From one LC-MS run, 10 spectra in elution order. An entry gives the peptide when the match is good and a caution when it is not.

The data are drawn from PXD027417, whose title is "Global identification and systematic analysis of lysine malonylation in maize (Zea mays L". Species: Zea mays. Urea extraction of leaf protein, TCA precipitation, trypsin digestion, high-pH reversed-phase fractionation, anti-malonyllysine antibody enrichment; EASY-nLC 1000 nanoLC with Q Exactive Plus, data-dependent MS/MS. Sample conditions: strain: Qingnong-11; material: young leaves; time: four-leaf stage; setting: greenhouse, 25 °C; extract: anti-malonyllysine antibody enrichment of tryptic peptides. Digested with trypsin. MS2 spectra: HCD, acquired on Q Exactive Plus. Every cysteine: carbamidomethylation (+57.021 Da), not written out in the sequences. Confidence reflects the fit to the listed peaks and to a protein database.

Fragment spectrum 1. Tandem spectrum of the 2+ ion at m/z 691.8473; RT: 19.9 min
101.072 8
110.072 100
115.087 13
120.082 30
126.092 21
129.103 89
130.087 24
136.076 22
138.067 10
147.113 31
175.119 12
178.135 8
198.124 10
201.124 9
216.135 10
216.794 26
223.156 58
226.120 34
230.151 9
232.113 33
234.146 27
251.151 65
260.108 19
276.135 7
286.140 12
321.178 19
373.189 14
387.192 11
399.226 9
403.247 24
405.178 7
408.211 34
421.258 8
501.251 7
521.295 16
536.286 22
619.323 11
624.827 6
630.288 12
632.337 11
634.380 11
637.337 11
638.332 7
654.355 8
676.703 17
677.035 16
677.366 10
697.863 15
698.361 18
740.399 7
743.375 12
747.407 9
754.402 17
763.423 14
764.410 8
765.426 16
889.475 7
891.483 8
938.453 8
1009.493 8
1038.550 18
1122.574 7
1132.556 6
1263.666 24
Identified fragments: {"147.113": "y1", "938.453": "y9", "1009.493": "y10", "1122.574": "y11", "260.108": "b2", "373.189": "b3", "129.103": "y1-H2O", "130.087": "y1-NH3", "232.113": "a2", "101.072": "Imm-Q", "120.082": "Imm-F"}
Candidate: CVLASSGFQGDIK at M+1
Match confidence: good
Residues whose order the peaks leave open: C1-V2, S5-I12

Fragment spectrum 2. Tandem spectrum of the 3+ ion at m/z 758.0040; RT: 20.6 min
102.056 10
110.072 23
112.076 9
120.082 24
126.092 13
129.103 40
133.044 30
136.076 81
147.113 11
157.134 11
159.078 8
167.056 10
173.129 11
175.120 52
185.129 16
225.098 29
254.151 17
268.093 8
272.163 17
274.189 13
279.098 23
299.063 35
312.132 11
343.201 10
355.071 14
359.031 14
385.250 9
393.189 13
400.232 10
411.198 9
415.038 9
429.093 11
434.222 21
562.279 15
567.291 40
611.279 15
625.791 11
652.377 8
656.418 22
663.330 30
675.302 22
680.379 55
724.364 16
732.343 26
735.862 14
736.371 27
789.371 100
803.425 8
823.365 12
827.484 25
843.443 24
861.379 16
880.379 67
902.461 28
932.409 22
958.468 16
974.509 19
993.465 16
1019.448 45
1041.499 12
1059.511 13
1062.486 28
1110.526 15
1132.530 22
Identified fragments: {"175.120": "y1", "274.189": "y2", "434.222": "y3", "562.279": "y4", "663.330": "y5", "823.365": "y6", "880.379": "y7", "993.465": "y8", "225.098": "b2", "312.132": "b3", "411.198": "b4", "393.189": "b4-H2O", "110.072": "Imm-H", "133.044": "Imm-C(cam)", "136.076": "Imm-Y"}
Candidate: SHSVK(mal)IYDTCIGCTQCVR at M+2
Match confidence: good
Source protein: Photosystem I iron-sulfur center (psaC, A0A5P8KLH3); Organism: Zea mays; Residues whose order the peaks leave open: S1-H2, K5-C10

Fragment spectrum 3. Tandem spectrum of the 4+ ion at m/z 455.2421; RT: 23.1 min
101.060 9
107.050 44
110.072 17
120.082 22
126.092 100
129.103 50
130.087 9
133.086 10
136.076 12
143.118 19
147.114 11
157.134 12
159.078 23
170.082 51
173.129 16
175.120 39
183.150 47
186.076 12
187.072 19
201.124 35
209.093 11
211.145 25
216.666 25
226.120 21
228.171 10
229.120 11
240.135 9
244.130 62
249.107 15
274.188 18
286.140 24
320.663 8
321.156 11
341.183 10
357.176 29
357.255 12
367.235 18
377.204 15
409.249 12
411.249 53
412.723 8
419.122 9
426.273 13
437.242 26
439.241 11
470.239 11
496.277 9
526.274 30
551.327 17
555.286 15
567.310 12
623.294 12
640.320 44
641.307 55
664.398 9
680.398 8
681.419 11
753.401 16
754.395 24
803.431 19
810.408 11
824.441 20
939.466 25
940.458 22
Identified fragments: {"175.120": "y1", "274.188": "y2", "411.249": "y3", "526.274": "y4", "640.320": "y5", "320.663": "y5²⁺", "753.401": "y6", "377.204": "y6²⁺", "824.441": "y7", "412.723": "y7²⁺", "939.466": "y8", "470.239": "y8²⁺", "244.130": "b2", "341.183": "b3", "551.327": "b5", "664.398": "b6", "623.294": "y5-NH3", "226.120": "b2-H2O", "437.242": "b4-NH3", "110.072": "Imm-H", "754.395": "y6 M+1", "940.458": "y8 M+1"}
Candidate: DKPLPIK(mal)DALNDHVR at M+1
Match confidence: good
Residues whose order the peaks leave open: D1-K2, L4-P5

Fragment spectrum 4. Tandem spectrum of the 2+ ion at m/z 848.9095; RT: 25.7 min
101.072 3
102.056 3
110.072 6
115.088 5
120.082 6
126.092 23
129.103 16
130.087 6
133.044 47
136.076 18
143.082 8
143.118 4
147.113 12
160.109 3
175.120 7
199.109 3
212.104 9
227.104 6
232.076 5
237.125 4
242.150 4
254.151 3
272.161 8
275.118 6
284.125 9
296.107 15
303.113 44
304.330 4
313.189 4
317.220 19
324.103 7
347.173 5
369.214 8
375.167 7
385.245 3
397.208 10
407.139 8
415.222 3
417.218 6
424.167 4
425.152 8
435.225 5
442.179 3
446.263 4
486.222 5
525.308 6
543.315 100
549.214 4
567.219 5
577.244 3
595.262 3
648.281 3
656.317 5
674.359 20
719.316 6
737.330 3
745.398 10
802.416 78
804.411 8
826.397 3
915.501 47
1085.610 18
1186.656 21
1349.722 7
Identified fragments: {"147.113": "y1", "317.220": "y3", "446.263": "y4", "543.315": "y5", "674.359": "y6", "745.398": "y7", "802.416": "y8", "915.501": "y9", "143.082": "b2", "303.113": "b3", "129.103": "y1-H2O", "130.087": "y1-NH3", "525.308": "y5-H2O", "549.214": "b5-H2O", "115.088": "a2", "275.118": "a3", "199.109": "internal-PE-CO", "227.104": "internal-PE", "232.076": "internal-AC", "242.150": "internal-LGA", "284.125": "internal-PEG", "296.107": "internal-CY-CO", "324.103": "internal-CY", "397.208": "internal-PEGL", "407.139": "internal-CYT-H2O", "425.152": "internal-CYT", "102.056": "Imm-E", "133.044": "Imm-C(cam)", "136.076": "Imm-Y"}
Candidate: AACYTK(mal)LGAMPEGLK at M+1
Match confidence: good
Residues whose order the peaks leave open: Y4-K6, G13-L14

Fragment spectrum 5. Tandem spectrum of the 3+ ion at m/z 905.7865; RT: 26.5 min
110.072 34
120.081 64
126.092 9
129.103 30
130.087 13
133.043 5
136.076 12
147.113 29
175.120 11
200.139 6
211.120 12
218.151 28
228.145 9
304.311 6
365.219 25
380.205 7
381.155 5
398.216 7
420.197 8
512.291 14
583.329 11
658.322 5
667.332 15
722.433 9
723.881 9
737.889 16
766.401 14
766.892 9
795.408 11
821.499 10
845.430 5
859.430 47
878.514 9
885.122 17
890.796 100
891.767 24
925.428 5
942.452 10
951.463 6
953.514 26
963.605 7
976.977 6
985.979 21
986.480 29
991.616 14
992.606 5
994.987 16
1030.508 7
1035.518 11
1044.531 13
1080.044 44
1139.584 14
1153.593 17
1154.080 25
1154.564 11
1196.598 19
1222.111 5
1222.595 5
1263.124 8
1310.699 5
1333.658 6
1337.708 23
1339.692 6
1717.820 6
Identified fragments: {"147.113": "y1", "218.151": "y2", "365.219": "y3", "512.291": "y4", "583.329": "y5", "953.514": "y9", "1139.584": "y11", "1196.598": "y12", "1333.658": "y13", "667.332": "y13²⁺", "925.428": "y18²⁺", "228.145": "b2", "129.103": "y1-H2O", "130.087": "y1-NH3", "200.139": "y2-H2O", "658.322": "y13-H2O²⁺", "211.120": "b2-NH3", "381.155": "internal-GEHG", "110.072": "Imm-H", "120.081": "Imm-F", "133.043": "Imm-C(cam)"}
Candidate: ARPNLK(mal)VGICGEHGGEPSSVAFFAK at M+1
Match confidence: good
Residues whose order the peaks leave open: A1-R2, P3-V7, G8-E12, G15-E16, P17-V20

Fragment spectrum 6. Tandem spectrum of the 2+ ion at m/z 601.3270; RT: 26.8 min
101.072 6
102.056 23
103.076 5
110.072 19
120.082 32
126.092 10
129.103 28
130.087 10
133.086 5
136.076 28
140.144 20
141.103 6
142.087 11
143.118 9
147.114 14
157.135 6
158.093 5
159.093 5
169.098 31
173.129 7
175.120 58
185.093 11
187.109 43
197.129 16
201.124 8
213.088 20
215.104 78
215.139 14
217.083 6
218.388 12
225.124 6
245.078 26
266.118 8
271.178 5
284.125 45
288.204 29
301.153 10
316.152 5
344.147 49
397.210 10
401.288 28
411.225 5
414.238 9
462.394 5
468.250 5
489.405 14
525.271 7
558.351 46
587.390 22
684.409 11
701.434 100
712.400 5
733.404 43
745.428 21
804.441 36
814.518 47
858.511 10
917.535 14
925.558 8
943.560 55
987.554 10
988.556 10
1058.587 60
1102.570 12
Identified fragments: {"175.120": "y1", "288.204": "y2", "733.404": "y6", "804.441": "y7", "917.535": "y8", "988.556": "y9", "213.088": "b2", "284.125": "b3", "397.210": "b4", "468.250": "b5", "158.093": "y1-NH3", "271.178": "y2-NH3", "266.118": "b3-H2O", "185.093": "a2", "120.082": "Imm-F"}
Candidate: DPALAPNSFLR at M+1
Match confidence: firm
Residues whose order the peaks leave open: D1-P2, P6-F9

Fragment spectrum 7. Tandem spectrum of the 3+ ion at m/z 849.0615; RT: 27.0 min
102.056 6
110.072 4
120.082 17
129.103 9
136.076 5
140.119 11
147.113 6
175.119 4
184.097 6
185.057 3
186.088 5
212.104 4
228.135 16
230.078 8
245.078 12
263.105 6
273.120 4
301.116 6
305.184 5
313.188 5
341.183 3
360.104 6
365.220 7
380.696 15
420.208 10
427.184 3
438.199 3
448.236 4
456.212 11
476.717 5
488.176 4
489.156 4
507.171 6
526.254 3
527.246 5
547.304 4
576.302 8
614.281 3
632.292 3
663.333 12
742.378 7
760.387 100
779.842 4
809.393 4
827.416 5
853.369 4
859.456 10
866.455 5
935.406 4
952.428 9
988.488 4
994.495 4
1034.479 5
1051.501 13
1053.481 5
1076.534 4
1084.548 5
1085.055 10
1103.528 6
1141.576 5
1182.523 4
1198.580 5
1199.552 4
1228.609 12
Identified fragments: {"147.113": "y1", "305.184": "y3", "420.208": "y4", "576.302": "y6", "663.333": "y7", "760.387": "y8", "380.696": "y8²⁺", "859.456": "y9", "988.488": "y10", "1103.528": "y11", "230.078": "b2", "301.116": "b3", "853.369": "b8", "427.184": "b8²⁺", "952.428": "b9", "476.717": "b9²⁺", "1051.501": "b10", "526.254": "b10²⁺", "1198.580": "b11", "129.103": "y1-H2O", "742.378": "y8-H2O", "488.176": "b5-NH3", "935.406": "b9-NH3", "1034.479": "b10-NH3", "273.120": "a3", "245.078": "internal-DE", "263.105": "internal-FD", "313.188": "internal-NVV", "341.183": "internal-VPSG", "360.104": "internal-DED", "448.236": "internal-PHNV", "456.212": "internal-PSGVD", "489.156": "internal-DEDE", "507.171": "internal-FDED", "527.246": "internal-PSGVDA", "547.304": "internal-PHNVV", "102.056": "Imm-E", "110.072": "Imm-H", "120.082": "Imm-F"}
Candidate: NN(deam)AGFPHNVVFDEDEVPSGVDASK
Match confidence: fair
Next best: N(deam)NAGFPHNVVFDEDEVPSGVDASK (speculative)

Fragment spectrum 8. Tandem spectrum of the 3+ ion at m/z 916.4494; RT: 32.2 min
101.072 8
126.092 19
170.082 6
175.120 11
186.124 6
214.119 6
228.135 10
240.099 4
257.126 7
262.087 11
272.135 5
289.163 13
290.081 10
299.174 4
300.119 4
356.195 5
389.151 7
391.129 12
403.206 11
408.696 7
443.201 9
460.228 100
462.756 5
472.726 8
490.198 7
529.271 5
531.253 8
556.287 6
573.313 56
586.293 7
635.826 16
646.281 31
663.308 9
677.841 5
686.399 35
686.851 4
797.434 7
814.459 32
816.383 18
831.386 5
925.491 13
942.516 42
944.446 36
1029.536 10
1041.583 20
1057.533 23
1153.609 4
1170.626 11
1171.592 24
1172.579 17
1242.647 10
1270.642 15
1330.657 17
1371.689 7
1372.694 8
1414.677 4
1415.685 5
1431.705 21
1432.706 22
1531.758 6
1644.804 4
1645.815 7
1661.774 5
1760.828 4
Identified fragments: {"175.120": "y1", "289.163": "y2", "403.206": "y3", "573.313": "y5", "686.399": "y6", "814.459": "y7", "942.516": "y8", "1041.583": "y9", "1170.626": "y10", "1330.657": "y11", "1431.705": "y12", "1644.804": "y14", "531.253": "b5", "646.281": "b6", "1415.685": "b12", "272.135": "y2-NH3", "556.287": "y5-NH3", "797.434": "y7-NH3", "925.491": "y8-NH3", "1153.609": "y10-NH3", "1414.677": "y12-NH3", "257.126": "b5-H2O²⁺", "186.124": "internal-NV-CO", "214.119": "internal-NV", "228.135": "internal-IN", "262.087": "internal-TC", "290.081": "internal-CE", "356.195": "internal-QIN", "389.151": "internal-CEV", "391.129": "internal-TCE", "490.198": "internal-VTCE", "101.072": "Imm-Q", "1432.706": "y12 M+1", "1645.815": "y14 M+1"}
Candidate: SRDTADK(mal)QINVTCEVQQLLGNNR at M+2
Match confidence: good
Residues whose order the peaks leave open: S1-A5, K7-I9, N10-V11, L19-G20

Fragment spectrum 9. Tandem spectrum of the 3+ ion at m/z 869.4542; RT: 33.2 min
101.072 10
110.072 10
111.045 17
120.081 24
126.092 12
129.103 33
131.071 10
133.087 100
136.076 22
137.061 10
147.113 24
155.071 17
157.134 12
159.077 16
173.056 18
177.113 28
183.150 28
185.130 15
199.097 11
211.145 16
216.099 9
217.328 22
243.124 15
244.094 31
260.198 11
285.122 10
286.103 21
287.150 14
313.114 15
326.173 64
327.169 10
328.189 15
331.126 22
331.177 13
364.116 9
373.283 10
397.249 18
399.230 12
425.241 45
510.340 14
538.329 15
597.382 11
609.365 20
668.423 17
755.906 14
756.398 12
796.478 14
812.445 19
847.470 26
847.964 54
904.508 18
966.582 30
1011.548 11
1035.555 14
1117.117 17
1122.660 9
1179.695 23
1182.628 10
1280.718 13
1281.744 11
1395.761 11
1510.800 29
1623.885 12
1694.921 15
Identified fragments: {"147.113": "y1", "260.198": "y2", "373.283": "y3", "510.340": "y4", "796.478": "y7", "173.056": "b2", "244.094": "b3", "331.126": "b4", "129.103": "y1-H2O", "313.114": "b4-H2O", "216.099": "a3", "101.072": "Imm-Q", "110.072": "Imm-H"}
Candidate: GDASPLDVIAINDTGGVK(mal)QASHLLK at M+1
Match confidence: speculative
Next best: GDASPLDVIAIN(deam)DTGGVK(mal)QASHLLK (speculative); GDASPLDVIAINDTGGVK(mal)Q(deam)ASHLLK (speculative)

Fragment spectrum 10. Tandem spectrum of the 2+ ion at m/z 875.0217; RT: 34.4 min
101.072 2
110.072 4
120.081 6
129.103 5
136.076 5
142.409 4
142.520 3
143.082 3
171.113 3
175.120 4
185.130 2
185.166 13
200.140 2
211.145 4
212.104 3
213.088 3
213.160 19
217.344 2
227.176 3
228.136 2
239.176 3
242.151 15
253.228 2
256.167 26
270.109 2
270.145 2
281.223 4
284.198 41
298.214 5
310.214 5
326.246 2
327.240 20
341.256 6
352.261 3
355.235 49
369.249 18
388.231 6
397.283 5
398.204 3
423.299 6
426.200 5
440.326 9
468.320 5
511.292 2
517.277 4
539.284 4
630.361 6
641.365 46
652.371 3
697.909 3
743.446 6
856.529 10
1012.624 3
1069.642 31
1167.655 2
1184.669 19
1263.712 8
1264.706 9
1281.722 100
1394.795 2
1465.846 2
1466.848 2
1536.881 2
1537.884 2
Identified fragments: {"175.120": "y1", "388.231": "y3", "517.277": "y4", "630.361": "y5", "743.446": "y6", "856.529": "y7", "1012.624": "y9", "1069.642": "y10", "1184.669": "y11", "1281.722": "y12", "641.365": "y12²⁺", "1394.795": "y13", "697.909": "y13²⁺", "1465.846": "y14", "1536.881": "y15", "213.160": "b2", "284.198": "b3", "355.235": "b4", "468.320": "b5", "1263.712": "y12-H2O", "1264.706": "y12-NH3", "185.166": "a2", "327.240": "a4", "440.326": "a5", "143.082": "internal-AA", "171.113": "internal-VA", "185.130": "internal-AL", "211.145": "internal-LP", "213.088": "internal-PN(deam)", "227.176": "internal-LL", "242.151": "internal-VAA", "256.167": "internal-AAL", "270.109": "internal-PN(deam)G", "326.246": "internal-VLL", "426.200": "internal-PN(deam)GGV", "539.284": "internal-PN(deam)GGVL", "1466.848": "y14 M+1", "1537.884": "y15 M+1"}
Candidate: LVAALPN(deam)GGVLLLENVR
Match confidence: firm
Residues whose order the peaks leave open: L1-V2, G9-V10, N15-V16